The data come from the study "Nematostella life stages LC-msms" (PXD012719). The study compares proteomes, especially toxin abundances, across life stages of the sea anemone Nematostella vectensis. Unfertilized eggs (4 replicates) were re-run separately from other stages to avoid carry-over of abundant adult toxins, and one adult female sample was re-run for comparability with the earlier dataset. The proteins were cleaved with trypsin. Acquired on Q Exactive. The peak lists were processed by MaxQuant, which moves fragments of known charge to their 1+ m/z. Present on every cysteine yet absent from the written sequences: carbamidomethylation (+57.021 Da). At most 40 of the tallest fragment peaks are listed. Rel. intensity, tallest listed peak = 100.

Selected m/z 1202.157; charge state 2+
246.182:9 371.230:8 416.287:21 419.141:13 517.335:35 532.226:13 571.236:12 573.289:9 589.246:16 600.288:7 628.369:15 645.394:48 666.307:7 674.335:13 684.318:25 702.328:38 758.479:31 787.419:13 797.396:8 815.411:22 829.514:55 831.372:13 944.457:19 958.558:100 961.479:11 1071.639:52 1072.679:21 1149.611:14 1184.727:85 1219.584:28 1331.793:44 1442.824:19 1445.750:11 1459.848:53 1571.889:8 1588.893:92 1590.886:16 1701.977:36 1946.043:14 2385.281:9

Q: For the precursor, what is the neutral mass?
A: Taking the proton mass 1.00728 off the m/z and then multiplying by 2 gives 2402.299 Da.

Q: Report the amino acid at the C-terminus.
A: K = lysine.

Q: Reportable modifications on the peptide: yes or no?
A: No, none to report.

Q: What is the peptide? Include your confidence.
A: LGISSDEIEQFLIEAIQTGLVK (firm, 99%)

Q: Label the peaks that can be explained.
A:
- y2, 246.182
- y4, 416.287
- y5, 517.335
- y6, 645.394
- y7, 758.479
- y8, 829.514
- y9, 958.558
- y10, 1071.639
- y11, 1184.727
- y12, 1331.793
- y13, 1459.848
- y14, 1588.893
- y15, 1701.977
- y17, 1946.043
- b4, 371.230
- b6, 573.289
- b7, 702.328
- b8, 815.411
- b9, 944.457
- b11, 1219.584
- b13, 1445.750
- y6-NH3, 628.369
- y13-NH3, 1442.824
- b7-H2O, 684.318
- b8-H2O, 797.396
- a7, 674.335
- a8, 787.419
- int(SSDE), 419.141